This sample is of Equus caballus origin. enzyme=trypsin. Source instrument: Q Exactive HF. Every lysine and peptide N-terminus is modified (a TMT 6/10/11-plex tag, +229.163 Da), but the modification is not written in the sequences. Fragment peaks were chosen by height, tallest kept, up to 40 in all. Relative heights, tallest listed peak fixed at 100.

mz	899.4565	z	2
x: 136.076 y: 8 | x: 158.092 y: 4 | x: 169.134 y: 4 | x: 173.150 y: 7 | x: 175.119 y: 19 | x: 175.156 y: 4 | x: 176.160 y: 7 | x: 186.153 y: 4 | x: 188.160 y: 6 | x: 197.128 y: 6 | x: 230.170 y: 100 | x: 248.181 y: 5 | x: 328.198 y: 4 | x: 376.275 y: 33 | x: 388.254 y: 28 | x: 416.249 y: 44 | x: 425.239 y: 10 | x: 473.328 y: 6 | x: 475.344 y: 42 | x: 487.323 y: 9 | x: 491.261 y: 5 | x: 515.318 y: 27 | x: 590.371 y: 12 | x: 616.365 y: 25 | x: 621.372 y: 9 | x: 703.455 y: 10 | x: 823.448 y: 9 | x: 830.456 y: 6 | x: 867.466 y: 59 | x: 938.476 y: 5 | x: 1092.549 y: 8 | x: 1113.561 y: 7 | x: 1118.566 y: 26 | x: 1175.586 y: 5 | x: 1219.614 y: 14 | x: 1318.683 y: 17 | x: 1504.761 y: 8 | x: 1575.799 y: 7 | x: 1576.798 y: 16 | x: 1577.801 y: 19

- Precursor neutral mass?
  Result 1796.898 Da; calc: (m/z − 1.00728) × 2.

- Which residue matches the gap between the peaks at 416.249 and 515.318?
  The interval measures 99.069 and matches valine (V), residue mass 99.068.

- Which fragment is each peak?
  * 175.119 = y1
* 621.372 = y5
* 938.476 = y8
* 416.249 = b1
* 515.318 = b2
* 616.365 = b3
* 158.092 = y1-NH3
* 328.198 = y3-NH3
* 491.261 = y4-NH3
* 1118.566 = y10-CH4SO
* 1219.614 = y11-CH4SO
* 1318.683 = y12-CH4SO
* 1113.561 = b8-CH4SO
* 388.254 = a1
* 487.323 = a2
* 867.466 = prec-CH4SO++
* 136.076 = Y immonium
* 230.170 = intact tag

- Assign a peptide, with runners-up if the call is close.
  - WVTPM[Oxidation]MGELYGLR (highly likely, 90%)
- WVTPMM[Oxidation]GELYGLR (less likely, 5%)
The peaks do not settle the modification site.

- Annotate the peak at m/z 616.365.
  For m/z 616.365, the assignment is b3: the first 3 residues (WVT), charge 1+.

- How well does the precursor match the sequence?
  The expected m/z is 899.4651, making the error -9.6 ppm.